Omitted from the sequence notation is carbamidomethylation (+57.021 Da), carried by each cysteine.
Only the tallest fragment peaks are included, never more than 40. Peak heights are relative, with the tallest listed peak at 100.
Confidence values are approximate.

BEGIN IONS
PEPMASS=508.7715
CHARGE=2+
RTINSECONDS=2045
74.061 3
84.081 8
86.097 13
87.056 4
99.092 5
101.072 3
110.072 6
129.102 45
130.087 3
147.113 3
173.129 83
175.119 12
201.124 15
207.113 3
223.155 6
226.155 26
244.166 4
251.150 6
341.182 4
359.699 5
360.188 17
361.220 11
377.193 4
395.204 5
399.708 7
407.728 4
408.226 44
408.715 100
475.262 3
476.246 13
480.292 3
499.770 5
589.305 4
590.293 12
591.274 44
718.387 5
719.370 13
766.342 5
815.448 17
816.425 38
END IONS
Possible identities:
1) SLPKN[Deamidated]N[Deamidated]SVR (high, 98%)
PTMs: deamidation on N5 and deamidation on N6
Elemental formula: C42H73N13O16
Theoretical neutral mass: 1015.5298 Da
Mass error: -1.4 ppm
Intensity explained: 67%
Ion assignments: 84.081 [immonium K-NH3], 86.097 [immonium L/I], 173.129 [a(2)+], 175.119 [y(1)+], 201.124 [b(2)+], 226.155 [internal PK], 341.182 [internal PKN[Deamidated]], 360.188 [y(6)++], 361.220 [y(3)+], 399.708 [y(7)-H2O++], 408.715 [y(7)++], 476.246 [y(4)+], 499.770 [p-H2O++], 591.274 [y(5)+], 719.370 [y(6)+], 816.425 [y(7)+]

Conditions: Proteolysis was carried out with trypsin. Which instrument? Q Exactive.